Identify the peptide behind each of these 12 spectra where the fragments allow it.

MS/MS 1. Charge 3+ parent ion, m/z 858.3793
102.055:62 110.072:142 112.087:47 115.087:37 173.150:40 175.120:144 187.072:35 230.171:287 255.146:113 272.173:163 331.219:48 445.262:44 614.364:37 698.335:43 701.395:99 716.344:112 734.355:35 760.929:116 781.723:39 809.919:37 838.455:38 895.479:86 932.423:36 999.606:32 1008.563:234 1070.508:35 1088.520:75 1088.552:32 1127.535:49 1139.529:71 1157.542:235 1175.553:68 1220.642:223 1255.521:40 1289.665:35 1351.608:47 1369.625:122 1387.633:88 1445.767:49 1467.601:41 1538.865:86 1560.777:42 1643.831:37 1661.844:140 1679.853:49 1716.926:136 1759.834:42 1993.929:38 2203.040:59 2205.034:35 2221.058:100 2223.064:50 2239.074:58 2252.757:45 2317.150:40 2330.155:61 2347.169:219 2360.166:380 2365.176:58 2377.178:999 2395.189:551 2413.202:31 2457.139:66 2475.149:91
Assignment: (tmt)-TNSSDS(ph)ERS(ph)PDLGHSTQIPR
Assignment confidence: outside chance
Close rivals: (tmt)-TNSS(ph)DSERS(ph)PDLGHSTQIPR - outside chance; (tmt)-TNS(ph)SDSERS(ph)PDLGHSTQIPR - outside chance
Same sequence; the site is what is uncertain.
Assigned peaks (first sequence):
m/z 102.055: immonium E
m/z 110.072: immonium H
m/z 112.087: immonium R-17
m/z 175.120: y(1)
m/z 230.171: whole tag
m/z 255.146: y(2)-17
m/z 272.173: y(2)
m/z 331.219: b(1)
m/z 445.262: b(2)
m/z 614.364: y(5)
m/z 701.395: y(6)
m/z 716.344: b(5)-18
m/z 734.355: b(5)
m/z 838.455: y(7)
m/z 895.479: y(8)
m/z 932.423: b(7)-98
m/z 1008.563: y(9)
m/z 1088.520: b(8)-98
m/z 1220.642: y(11)
m/z 1255.521: b(9)-98
m/z 1289.665: y(12)-98
m/z 1369.625: y(12)-18
m/z 1387.633: y(12)
m/z 1445.767: y(13)-98
m/z 1467.601: b(11)-98

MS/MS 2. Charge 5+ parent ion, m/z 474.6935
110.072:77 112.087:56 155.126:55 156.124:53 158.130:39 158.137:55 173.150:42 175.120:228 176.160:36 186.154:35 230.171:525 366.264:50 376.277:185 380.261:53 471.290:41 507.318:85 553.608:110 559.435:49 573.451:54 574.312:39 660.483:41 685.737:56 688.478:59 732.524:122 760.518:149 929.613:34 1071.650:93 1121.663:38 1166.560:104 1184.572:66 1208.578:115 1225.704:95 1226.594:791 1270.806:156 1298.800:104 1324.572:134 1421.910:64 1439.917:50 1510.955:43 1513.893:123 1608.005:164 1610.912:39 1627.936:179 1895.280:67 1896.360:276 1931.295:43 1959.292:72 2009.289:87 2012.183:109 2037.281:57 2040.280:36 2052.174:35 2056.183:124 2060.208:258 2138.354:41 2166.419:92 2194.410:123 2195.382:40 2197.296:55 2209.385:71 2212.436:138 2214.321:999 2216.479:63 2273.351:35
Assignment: (tmt)-K(tmt)K(tmt)C(cam)GHTNNLRPK(tmt)
Assignment confidence: probable
Chemical formula: C92[13C]16H185N27[15N]4O25S
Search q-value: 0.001
Stretches of unproven order: K1-H5, T6-N7, L9-P11
Assigned peaks:
m/z 110.072: immonium H
m/z 112.087: immonium R-17
m/z 230.171: whole tag
m/z 376.277: y(1)
m/z 471.290: precursor-17^5+
m/z 559.435: a(1)
m/z 1071.650: y(7)
m/z 1270.806: a(5)
m/z 1298.800: b(5)
m/z 1513.893: b(7)
m/z 1610.912: b(8)-17
m/z 1627.936: b(8)

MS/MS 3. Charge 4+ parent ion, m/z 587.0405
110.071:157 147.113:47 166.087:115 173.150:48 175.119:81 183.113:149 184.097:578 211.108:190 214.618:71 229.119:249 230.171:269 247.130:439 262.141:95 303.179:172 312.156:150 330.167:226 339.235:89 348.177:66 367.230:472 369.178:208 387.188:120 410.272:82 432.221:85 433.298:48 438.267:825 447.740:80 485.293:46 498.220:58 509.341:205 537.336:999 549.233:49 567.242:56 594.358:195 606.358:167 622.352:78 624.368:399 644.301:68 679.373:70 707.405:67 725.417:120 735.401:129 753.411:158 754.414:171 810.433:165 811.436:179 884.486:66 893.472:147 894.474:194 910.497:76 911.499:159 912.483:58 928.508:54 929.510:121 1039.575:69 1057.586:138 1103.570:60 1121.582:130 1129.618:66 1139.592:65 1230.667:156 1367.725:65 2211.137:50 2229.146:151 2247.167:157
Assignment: (tmt)-S(ph)VSHGSNHTQK(tmt)PDEQR
Assignment confidence: uncertain
Close rivals: (tmt)-SVS(ph)HGSNHTQK(tmt)PDEQR - uncertain; (tmt)-SVSHGS(ph)NHTQK(tmt)PDEQR - outside chance
Same sequence; the site is what is uncertain.
Assigned peaks (first sequence):
m/z 110.071: immonium H
m/z 175.119: y(1)
m/z 230.171: whole tag
m/z 303.179: y(2)
m/z 369.178: a(1)
m/z 432.221: y(3)
m/z 485.293: b(3)-98
m/z 622.352: b(4)-98
m/z 644.301: y(5)
m/z 679.373: b(5)-98
m/z 1129.618: y(7)
m/z 1230.667: y(8)
m/z 1367.725: y(9)

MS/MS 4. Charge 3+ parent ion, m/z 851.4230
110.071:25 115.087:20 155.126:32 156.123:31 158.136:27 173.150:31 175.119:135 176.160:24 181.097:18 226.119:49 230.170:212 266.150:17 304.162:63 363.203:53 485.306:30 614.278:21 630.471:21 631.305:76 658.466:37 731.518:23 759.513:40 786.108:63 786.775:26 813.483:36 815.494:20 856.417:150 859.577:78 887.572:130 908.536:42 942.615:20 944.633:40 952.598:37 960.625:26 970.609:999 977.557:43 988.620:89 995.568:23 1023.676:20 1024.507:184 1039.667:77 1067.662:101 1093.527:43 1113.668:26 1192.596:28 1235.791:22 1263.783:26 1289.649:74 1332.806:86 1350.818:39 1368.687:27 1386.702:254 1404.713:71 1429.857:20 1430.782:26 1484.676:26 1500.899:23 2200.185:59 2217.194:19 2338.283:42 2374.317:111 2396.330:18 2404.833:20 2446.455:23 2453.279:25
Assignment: (tmt)-AK(tmt)TQT(ph)PPVS(ph)PAPQPTEER
Assignment confidence: secure
Chemical formula: C99[13C]8H178N26[15N]2O39P2
Stretches of unproven order: A1-K2, P6-S9, P10-A11, P12-Q13, P14-E16
Assigned peaks:
m/z 175.119: y(1)
m/z 226.119: int. PQ
m/z 230.170: whole tag
m/z 266.150: int. PAP
m/z 304.162: y(2)
m/z 614.278: y(5)-17
m/z 630.471: a(2)
m/z 631.305: y(5)
m/z 658.466: b(2)
m/z 731.518: a(3)
m/z 759.513: b(3)
m/z 856.417: y(7)
m/z 859.577: a(4)
m/z 887.572: b(4)
m/z 970.609: b(5)-98
m/z 1024.507: y(9)
m/z 1067.662: b(6)-98
m/z 1093.527: y(10)-98
m/z 1192.596: y(11)-98
m/z 1263.783: b(8)-98
m/z 1289.649: y(12)-98
m/z 1386.702: y(13)-98
m/z 1430.782: b(9)-98
m/z 1484.676: y(13)

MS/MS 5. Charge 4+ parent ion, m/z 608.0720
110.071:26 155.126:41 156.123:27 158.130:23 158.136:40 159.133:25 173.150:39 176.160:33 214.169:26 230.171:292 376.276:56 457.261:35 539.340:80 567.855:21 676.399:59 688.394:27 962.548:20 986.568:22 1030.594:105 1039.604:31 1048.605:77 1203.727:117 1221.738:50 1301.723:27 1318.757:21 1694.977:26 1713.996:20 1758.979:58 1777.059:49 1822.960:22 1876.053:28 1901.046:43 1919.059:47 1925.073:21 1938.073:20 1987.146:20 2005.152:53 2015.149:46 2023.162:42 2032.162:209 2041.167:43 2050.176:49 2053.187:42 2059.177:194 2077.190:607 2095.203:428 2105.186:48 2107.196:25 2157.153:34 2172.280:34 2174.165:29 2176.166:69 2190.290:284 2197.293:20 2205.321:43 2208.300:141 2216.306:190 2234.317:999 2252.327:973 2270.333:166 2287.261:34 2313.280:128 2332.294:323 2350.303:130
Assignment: (tmt)-GTS(ph)K(tmt)TDS(ph)K(tmt)THYK(tmt)
Assignment confidence: uncertain
Close rivals: (tmt)-GT(ph)SK(tmt)TDS(ph)K(tmt)THYK(tmt) - outside chance; (tmt)-GTSK(tmt)T(ph)DS(ph)K(tmt)THYK(tmt) - outside chance
Same sequence; the site is what is uncertain.
Assigned peaks (first sequence):
m/z 110.071: immonium H
m/z 230.171: whole tag
m/z 376.276: y(1)
m/z 457.261: b(3)-98
m/z 539.340: y(2)
m/z 567.855: y(5)^2+
m/z 676.399: y(3)
m/z 1030.594: b(6)-98
m/z 1203.727: y(6)-98
m/z 1318.757: y(7)-98
m/z 1777.059: y(9)-98

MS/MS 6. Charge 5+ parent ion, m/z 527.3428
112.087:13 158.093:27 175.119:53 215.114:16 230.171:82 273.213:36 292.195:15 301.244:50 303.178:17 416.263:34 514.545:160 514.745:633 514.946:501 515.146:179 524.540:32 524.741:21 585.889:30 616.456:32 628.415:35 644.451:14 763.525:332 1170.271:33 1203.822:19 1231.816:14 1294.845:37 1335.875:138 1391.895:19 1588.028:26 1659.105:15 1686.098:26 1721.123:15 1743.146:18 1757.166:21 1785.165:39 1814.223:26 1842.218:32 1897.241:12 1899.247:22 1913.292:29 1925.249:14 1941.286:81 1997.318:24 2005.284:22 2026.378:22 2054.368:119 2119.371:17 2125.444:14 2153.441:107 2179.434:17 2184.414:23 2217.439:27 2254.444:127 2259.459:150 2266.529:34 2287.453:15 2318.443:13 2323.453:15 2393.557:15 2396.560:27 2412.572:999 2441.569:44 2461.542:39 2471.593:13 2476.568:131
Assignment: (tmt)-GK(tmt)FM(ox)K(tmt)PGK(tmt)VVLVLAGR
Assignment confidence: probable
Chemical formula: C111[13C]16H218N26[15N]4O26S
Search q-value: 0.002
Stretches of unproven order: G1-K2, F3-V10, L11-V12, A14-G15
Assigned peaks:
m/z 112.087: immonium R-17
m/z 158.093: y(1)-17
m/z 175.119: y(1)
m/z 215.114: y(2)-17
m/z 230.171: whole tag
m/z 303.178: y(3)
m/z 416.263: y(4)
m/z 514.545: precursor-64^5+
m/z 616.456: a(2)
m/z 628.415: y(6)
m/z 644.451: b(2)
m/z 763.525: a(3)
m/z 1231.816: b(5)-64
m/z 1743.146: b(8)-64
m/z 1842.218: b(9)-64
m/z 1925.249: y(14)-64
m/z 1941.286: b(10)-64
m/z 2005.284: b(10)
m/z 2054.368: b(11)-64
m/z 2153.441: b(12)-64
m/z 2217.439: b(12)
m/z 2266.529: b(13)-64
m/z 2441.569: b(15)-17

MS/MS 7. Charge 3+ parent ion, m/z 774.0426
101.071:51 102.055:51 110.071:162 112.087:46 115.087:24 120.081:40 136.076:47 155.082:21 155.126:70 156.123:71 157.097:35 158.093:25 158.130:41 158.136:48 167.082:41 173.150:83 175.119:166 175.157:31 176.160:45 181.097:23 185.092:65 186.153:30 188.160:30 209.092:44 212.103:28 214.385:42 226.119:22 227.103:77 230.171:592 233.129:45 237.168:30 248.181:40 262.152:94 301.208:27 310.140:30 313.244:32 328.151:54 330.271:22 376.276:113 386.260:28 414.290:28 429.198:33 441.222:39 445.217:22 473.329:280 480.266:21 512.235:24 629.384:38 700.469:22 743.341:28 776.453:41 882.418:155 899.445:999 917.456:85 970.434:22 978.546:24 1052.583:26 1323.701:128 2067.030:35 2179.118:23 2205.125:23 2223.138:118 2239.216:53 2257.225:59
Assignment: (ac)-TTTTTFK(tmt)GVDPNSRNS(ph)SR
Assignment confidence: favoured
Close rivals: (ac)-TTTTTFK(tmt)GVDPNS(ph)RNSSR - outside chance; (ac)-TTTTTFK(tmt)GVDPNSRNSS(ph)R - outside chance
Same sequence; the site is what is uncertain.
Assigned peaks (first sequence):
m/z 112.087: immonium R-17
m/z 120.081: immonium F
m/z 158.093: y(1)-17
m/z 175.119: y(1)
m/z 227.103: b(2)-18
m/z 230.171: whole tag
m/z 262.152: y(2)
m/z 328.151: b(3)-18
m/z 429.198: b(4)-18
m/z 445.217: y(4)-98
m/z 629.384: int. K(tmt)GVD
m/z 899.445: y(8)-98
m/z 1052.583: b(7)
m/z 1323.701: b(10)

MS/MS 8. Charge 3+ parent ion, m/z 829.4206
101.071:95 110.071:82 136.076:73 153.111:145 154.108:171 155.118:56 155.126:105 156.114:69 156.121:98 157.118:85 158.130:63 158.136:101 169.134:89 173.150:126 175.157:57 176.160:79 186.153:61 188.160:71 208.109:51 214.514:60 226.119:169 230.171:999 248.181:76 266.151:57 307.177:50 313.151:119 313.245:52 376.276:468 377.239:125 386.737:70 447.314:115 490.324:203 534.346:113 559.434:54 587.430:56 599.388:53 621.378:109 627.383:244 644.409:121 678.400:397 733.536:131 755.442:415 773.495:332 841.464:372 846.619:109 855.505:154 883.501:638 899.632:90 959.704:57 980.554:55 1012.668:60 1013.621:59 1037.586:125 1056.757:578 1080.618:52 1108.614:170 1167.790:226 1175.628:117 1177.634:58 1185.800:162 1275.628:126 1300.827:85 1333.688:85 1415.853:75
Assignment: (tmt)-FIHQQPQSSS(ph)PVYGSSAK(tmt)
Assignment confidence: favoured
Close rivals: (tmt)-FIHQQPQSS(ph)SPVYGSSAK(tmt) - outside chance; (tmt)-FIHQQPQS(ph)SSPVYGSSAK(tmt) - outside chance
Same sequence; the site is what is uncertain.
Assigned peaks (first sequence):
m/z 101.071: immonium Q
m/z 110.071: immonium H
m/z 136.076: immonium Y
m/z 230.171: whole tag
m/z 313.151: int. PQS
m/z 376.276: y(1)
m/z 377.239: b(1)
m/z 447.314: y(2)
m/z 490.324: b(2)
m/z 534.346: y(3)
m/z 599.388: a(3)
m/z 621.378: y(4)
m/z 627.383: b(3)
m/z 678.400: y(5)
m/z 755.442: b(4)
m/z 841.464: y(6)
m/z 855.505: a(5)
m/z 883.501: b(5)
m/z 980.554: b(6)
m/z 1037.586: y(8)
m/z 1080.618: a(7)
m/z 1108.614: b(7)
m/z 1177.634: b(8)-18

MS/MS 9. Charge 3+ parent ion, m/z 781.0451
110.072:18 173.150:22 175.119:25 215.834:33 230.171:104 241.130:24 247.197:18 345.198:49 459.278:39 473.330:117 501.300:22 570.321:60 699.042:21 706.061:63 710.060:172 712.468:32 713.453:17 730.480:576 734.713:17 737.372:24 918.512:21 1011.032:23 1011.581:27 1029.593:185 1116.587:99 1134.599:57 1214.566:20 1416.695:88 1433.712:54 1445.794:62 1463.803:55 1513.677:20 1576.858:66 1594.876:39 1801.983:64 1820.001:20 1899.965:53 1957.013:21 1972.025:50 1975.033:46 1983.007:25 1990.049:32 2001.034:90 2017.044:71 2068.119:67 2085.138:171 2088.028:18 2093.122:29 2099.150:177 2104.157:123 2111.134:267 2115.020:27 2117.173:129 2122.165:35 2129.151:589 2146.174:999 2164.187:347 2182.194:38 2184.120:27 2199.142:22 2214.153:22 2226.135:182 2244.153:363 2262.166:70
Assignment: (tmt)-DRS(ph)PHRSS(ph)PSDTRPK(tmt)
Assignment confidence: favoured
Close rivals: (tmt)-DRS(ph)PHRS(ph)SPSDTRPK(tmt) - outside chance; (tmt)-DRSPHRS(ph)S(ph)PSDTRPK(tmt) - outside chance
Same sequence; the site is what is uncertain.
Assigned peaks (first sequence):
m/z 110.072: immonium H
m/z 230.171: whole tag
m/z 345.198: b(1)
m/z 473.330: y(2)
m/z 501.300: b(2)
m/z 570.321: b(3)-98
m/z 712.468: y(4)-18
m/z 713.453: y(4)-17
m/z 730.480: y(4)
m/z 1011.581: y(7)-18
m/z 1029.593: y(7)
m/z 1214.566: b(8)-98
m/z 1513.677: b(11)-98

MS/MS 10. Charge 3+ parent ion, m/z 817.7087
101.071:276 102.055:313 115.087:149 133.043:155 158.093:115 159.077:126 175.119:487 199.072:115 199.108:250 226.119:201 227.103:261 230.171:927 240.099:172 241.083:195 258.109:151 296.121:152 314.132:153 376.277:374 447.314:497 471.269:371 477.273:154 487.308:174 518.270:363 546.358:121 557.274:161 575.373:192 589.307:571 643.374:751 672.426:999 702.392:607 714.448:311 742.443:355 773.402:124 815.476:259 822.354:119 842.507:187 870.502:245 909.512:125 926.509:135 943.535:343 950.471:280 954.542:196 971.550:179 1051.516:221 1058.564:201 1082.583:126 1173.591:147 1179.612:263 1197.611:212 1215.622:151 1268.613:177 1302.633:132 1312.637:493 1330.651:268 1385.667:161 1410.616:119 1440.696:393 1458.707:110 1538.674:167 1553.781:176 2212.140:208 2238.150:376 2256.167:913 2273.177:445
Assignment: (tmt)-SRTS(ph)VQT(ph)EDDQLIAGQSAR
Assignment confidence: uncertain
Close rivals: (tmt)-S(ph)RTSVQT(ph)EDDQLIAGQSAR - outside chance; (tmt)-SRT(ph)SVQT(ph)EDDQLIAGQSAR - outside chance
Same sequence; the site is what is uncertain.
Assigned peaks (first sequence):
m/z 101.071: immonium Q
m/z 102.055: immonium E
m/z 158.093: y(1)-17
m/z 175.119: y(1)
m/z 230.171: whole tag
m/z 518.270: y(5)
m/z 546.358: a(3)
m/z 589.307: y(6)
m/z 643.374: b(4)-98
m/z 702.392: y(7)
m/z 742.443: b(5)-98
m/z 815.476: y(8)
m/z 870.502: b(6)-98
m/z 926.509: y(9)-17
m/z 943.535: y(9)
m/z 950.471: b(6)-18
m/z 1051.516: b(7)-98
m/z 1058.564: y(10)
m/z 1173.591: y(11)
m/z 1302.633: y(12)
m/z 1385.667: y(13)-98
m/z 1410.616: b(10)-98
m/z 1538.674: b(11)-98

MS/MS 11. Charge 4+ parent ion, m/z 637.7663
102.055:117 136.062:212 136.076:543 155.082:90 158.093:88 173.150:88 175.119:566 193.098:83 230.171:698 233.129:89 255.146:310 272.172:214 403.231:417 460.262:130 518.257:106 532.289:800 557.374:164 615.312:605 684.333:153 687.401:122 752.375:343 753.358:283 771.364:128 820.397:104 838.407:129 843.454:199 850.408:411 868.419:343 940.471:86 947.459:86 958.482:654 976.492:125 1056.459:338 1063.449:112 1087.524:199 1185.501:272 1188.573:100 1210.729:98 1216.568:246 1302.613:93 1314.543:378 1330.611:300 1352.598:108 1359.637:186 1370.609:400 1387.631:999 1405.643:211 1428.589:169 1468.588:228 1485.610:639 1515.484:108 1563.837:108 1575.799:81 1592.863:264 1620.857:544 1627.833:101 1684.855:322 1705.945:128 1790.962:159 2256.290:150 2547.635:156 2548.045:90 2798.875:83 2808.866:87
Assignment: (tmt)-TEARS(ph)SDEENGPPSS(ph)PDLDR
Assignment confidence: uncertain
Close rivals: (tmt)-TEARSS(ph)DEENGPPSS(ph)PDLDR - outside chance
Same sequence; the site is what is uncertain.
Assigned peaks (first sequence):
m/z 102.055: immonium E
m/z 155.082: int. GP
m/z 158.093: y(1)-17
m/z 175.119: y(1)
m/z 230.171: whole tag
m/z 403.231: y(3)
m/z 460.262: b(2)
m/z 518.257: y(4)
m/z 615.312: y(5)
m/z 684.333: y(6)-98
m/z 687.401: b(4)
m/z 771.364: y(7)-98
m/z 843.454: b(6)-98
m/z 868.419: y(8)-98
m/z 958.482: b(7)-98
m/z 1056.459: b(7)
m/z 1063.449: y(9)
m/z 1087.524: b(8)-98
m/z 1185.501: b(8)
m/z 1216.568: b(9)-98
m/z 1314.543: b(9)
m/z 1330.611: b(10)-98
m/z 1387.631: b(11)-98
m/z 1428.589: b(10)
m/z 1468.588: b(11)-17
m/z 1485.610: b(11)
m/z 2548.045: precursor

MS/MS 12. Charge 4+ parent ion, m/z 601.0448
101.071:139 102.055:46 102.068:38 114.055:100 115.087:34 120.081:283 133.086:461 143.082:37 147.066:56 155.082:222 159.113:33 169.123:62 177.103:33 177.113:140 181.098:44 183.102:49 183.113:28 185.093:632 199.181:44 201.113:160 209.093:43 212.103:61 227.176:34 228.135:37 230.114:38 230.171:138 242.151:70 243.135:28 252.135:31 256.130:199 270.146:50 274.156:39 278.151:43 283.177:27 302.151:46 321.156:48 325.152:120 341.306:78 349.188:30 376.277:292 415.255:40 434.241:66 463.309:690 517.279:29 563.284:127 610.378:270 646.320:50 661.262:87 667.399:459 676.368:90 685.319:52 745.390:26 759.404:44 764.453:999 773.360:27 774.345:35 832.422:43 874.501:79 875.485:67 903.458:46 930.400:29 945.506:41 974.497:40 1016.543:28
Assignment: (ac)-AAAS(ph)VT(ph)PPGSLELLQPGFSK(tmt)
Assignment confidence: uncertain
Close rivals: (ac)-AAASVT(ph)PPGS(ph)LELLQPGFSK(tmt) - outside chance; (ac)-AAAS(ph)VTPPGS(ph)LELLQPGFSK(tmt) - outside chance
Same sequence; the site is what is uncertain.
Assigned peaks (first sequence):
m/z 101.071: immonium Q
m/z 102.055: immonium E
m/z 114.055: b(1)
m/z 115.087: int. AA-28
m/z 120.081: immonium F
m/z 143.082: int. AA
m/z 155.082: int. PG
m/z 185.093: b(2)
m/z 199.181: int. LL-28
m/z 227.176: int. LL
m/z 228.135: a(3)
m/z 230.171: whole tag
m/z 242.151: int. LQ
m/z 243.135: int. LE
m/z 252.135: int. PPG
m/z 256.130: b(3)
m/z 302.151: int. PGF
m/z 325.152: b(4)-98
m/z 376.277: y(1)
m/z 463.309: y(2)
m/z 610.378: y(3)
m/z 667.399: y(4)
m/z 764.453: y(5)
m/z 874.501: y(6)-18
m/z 875.485: y(6)-17

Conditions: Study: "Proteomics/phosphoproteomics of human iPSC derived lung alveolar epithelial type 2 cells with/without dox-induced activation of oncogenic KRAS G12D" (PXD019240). Material from Homo sapiens was analysed. The proteins underwent trypsin digestion. Mass spectrometer used: Q Exactive HF-X. Where isotope peaks gave a fragment's charge, it was converted to its singly charged m/z.